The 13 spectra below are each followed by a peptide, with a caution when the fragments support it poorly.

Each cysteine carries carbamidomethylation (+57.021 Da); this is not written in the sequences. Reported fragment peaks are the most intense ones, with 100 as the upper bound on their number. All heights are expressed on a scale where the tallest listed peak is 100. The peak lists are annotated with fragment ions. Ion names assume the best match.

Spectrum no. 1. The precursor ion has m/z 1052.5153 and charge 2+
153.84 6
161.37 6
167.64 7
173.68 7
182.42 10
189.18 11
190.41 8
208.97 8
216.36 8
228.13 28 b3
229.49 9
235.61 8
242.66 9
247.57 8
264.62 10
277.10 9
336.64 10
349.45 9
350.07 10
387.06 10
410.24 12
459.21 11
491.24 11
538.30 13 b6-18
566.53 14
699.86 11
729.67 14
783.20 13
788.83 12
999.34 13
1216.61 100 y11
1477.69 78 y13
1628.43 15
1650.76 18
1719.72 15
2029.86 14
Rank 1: GGINLTATCPQSELDAETVK (low, 60%)

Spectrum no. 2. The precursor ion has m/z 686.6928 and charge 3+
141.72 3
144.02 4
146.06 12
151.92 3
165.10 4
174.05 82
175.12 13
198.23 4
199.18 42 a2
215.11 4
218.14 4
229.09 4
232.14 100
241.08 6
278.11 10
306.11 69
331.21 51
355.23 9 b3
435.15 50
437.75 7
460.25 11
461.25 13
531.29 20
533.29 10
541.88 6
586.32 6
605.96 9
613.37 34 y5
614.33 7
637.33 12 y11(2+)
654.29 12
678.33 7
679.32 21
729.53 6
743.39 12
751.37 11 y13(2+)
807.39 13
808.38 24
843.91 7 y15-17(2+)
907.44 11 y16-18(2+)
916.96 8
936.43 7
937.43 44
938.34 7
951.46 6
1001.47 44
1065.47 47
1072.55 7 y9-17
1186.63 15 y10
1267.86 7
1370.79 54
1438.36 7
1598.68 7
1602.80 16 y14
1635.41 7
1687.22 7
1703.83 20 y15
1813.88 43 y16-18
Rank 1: LLQTTNNSPM(+15.99)NSKPQQIK (fairly high, 90%)
PTMs: oxidation on M10 | Bond coverage: 6 of 17 | Source protein: GTP-binding protein 1 (Gtpbp1, O08582) | Protein positions: 573-590

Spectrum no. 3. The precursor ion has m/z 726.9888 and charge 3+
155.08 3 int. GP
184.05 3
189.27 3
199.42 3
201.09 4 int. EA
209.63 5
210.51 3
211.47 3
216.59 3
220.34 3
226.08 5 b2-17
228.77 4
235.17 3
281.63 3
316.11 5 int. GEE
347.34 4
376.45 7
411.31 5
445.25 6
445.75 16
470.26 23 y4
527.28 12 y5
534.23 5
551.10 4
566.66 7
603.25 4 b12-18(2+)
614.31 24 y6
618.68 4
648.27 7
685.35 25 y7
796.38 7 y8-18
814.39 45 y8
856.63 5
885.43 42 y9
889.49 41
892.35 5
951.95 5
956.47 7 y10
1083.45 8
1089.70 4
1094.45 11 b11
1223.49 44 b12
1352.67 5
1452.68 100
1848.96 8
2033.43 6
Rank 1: NQEAGHEAAGEEAAEASGPPEK (fairly high, 90%)
PTMs: none | Bond coverage: 8 of 21 | Source protein: Cell growth-regulating nucleolar protein (Lyar, Q08288) | Protein positions: 223-244

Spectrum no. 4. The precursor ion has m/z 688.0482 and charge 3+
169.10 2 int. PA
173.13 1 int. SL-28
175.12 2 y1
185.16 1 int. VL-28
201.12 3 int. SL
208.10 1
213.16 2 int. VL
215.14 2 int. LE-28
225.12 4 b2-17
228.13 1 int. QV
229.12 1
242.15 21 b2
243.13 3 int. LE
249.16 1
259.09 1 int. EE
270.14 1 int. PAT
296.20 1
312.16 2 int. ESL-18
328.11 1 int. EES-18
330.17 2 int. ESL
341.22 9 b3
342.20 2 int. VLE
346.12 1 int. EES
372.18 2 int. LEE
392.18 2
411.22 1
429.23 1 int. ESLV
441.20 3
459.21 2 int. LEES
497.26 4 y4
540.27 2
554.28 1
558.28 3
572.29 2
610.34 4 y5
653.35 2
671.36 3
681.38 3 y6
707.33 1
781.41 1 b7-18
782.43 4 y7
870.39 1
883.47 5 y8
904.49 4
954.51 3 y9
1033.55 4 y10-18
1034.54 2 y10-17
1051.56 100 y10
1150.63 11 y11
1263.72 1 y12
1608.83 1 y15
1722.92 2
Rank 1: IQVLEESLVPATTALGHQR (high, 99%)
PTMs: none | Bond coverage: 13 of 18 | Source protein: Neugrin (Ngrn, Q99KS2) | Protein positions: 213-231

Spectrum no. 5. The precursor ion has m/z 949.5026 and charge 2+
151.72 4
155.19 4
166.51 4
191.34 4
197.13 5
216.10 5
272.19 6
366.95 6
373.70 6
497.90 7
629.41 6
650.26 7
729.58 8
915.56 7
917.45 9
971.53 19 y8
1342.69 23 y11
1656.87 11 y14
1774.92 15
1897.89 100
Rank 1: LQSQVEELQAQVEQLR (low, 60%)

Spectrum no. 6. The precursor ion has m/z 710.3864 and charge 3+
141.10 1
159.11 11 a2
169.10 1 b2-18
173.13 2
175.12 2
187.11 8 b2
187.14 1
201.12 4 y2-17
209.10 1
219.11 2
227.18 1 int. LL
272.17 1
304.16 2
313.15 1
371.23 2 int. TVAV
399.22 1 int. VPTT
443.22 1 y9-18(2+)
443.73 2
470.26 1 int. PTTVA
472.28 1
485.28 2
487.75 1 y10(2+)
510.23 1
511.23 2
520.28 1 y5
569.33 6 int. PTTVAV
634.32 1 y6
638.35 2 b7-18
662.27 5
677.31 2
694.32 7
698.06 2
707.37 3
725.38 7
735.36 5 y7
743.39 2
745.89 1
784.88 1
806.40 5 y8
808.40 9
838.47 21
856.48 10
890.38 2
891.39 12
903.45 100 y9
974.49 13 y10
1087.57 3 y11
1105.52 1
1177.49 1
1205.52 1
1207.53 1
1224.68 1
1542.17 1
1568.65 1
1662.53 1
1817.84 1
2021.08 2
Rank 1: SVPTTVAVSSLLAPATNQSSAK (fairly high, 85%)
PTMs: none | Bond coverage: 8 of 21 | Source protein: E3 ubiquitin-protein ligase ZNF598 (Znf598, Q80YR4) | Protein positions: 560-581

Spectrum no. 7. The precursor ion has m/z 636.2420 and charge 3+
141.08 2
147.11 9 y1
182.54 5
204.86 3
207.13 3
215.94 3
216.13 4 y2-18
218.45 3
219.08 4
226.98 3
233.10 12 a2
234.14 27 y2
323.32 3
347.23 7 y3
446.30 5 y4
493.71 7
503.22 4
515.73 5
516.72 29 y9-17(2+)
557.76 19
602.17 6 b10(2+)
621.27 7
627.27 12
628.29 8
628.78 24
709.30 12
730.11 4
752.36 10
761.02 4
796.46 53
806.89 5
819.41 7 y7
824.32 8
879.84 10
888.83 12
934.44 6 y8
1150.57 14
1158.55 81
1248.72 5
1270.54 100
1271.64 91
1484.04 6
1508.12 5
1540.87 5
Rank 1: MEDDHDDDDDEEVISK (fairly high, 90%)
PTMs: none | Bond coverage: 7 of 15 | Source protein: General transcription factor 3C polypeptide 1 (Gtf3c1, Q8K284) | Protein positions: 343-358

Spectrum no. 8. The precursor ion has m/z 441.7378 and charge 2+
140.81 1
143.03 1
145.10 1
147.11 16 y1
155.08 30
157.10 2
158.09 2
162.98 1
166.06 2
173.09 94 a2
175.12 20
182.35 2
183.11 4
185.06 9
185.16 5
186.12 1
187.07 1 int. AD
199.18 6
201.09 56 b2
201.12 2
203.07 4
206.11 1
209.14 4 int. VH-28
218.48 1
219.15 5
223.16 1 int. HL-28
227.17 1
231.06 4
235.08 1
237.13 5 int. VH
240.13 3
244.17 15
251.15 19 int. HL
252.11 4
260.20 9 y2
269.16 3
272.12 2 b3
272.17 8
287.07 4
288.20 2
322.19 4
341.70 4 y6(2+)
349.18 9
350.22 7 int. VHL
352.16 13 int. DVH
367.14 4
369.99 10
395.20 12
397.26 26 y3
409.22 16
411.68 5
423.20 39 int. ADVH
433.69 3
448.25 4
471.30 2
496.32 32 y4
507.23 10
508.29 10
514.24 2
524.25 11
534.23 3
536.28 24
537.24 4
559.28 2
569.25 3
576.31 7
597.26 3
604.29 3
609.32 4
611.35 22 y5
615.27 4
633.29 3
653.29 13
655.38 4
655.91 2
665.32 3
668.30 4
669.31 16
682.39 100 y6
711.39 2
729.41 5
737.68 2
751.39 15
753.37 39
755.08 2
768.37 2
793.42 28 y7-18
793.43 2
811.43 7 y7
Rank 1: AEADVHLK (high, 99%)
PTMs: none | Bond coverage: 7 of 7 | Source protein: Microtubule-associated protein 1B (Map1b, P14873) | Protein positions: 977-984

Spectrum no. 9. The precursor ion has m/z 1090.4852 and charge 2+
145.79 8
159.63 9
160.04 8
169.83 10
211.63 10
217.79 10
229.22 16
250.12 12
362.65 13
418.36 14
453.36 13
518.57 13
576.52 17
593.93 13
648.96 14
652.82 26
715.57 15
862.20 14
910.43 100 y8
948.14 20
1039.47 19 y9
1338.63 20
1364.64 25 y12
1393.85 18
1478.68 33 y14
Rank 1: SLAADDEGGPDLEPDYSTATR (low, 60%)

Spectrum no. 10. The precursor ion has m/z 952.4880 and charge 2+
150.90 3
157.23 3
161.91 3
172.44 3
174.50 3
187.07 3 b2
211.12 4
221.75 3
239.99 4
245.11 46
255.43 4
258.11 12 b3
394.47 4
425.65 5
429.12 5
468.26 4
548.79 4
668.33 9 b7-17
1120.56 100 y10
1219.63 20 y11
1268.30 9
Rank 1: GEAVTNLVPSMVSLEETK (low, 60%)

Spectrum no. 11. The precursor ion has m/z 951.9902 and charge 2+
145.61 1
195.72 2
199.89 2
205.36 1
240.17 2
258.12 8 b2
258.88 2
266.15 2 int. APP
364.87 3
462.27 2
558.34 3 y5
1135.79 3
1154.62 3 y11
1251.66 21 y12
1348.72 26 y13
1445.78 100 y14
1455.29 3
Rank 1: WAEAPPPPDVLGDAALQR (fairly high, 90%)
PTMs: none | Bond coverage: 6 of 17 | Source protein: Programmed cell death protein 7 (Pdcd7, Q9WTY1) | Protein positions: 122-139

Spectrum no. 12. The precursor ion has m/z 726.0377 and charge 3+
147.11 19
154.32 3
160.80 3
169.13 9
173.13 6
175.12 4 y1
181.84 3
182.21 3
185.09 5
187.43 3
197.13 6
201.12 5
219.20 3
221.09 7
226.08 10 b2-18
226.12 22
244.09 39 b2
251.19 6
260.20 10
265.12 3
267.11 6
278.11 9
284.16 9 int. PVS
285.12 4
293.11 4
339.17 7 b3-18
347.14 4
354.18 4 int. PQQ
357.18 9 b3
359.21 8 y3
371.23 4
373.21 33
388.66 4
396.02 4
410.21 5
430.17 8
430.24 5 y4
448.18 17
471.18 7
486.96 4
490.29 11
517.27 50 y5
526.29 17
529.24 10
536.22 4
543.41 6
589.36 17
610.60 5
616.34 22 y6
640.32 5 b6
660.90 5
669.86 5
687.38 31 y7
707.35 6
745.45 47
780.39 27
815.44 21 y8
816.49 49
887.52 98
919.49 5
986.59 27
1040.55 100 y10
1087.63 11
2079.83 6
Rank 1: ENLPVSPDGNLPQQAVSAPSR (high, 99%)
PTMs: none | Bond coverage: 11 of 20

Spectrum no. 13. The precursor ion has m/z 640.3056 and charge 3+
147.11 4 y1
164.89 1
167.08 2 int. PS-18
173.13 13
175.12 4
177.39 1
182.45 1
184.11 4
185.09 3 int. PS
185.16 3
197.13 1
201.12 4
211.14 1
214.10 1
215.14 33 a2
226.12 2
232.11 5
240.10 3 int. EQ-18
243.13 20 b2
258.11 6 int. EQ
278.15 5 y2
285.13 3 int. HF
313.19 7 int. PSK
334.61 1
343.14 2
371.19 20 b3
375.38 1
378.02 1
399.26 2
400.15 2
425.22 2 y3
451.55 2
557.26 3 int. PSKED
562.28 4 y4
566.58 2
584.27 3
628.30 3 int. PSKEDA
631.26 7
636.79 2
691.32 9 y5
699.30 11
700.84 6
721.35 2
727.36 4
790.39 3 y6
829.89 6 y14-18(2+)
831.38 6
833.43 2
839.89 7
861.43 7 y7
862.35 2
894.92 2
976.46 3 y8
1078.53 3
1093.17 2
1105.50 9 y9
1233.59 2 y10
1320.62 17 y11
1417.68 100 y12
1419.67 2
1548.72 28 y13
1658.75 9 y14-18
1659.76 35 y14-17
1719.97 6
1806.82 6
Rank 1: LEQMPSKEDAVEHFMK (high, 99%)
PTMs: none | Bond coverage: 14 of 15 | Source protein: Poly [ADP-ribose] polymerase (Parp1, Q921K2) | Protein positions: 601-616

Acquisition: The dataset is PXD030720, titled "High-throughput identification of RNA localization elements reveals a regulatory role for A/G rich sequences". Sample species: Mus musculus. The proteins had been digested by trypsin. The peptides were measured on Q Exactive HF. The peak lists were processed by MaxQuant, which moves fragments of known charge to their 1+ m/z.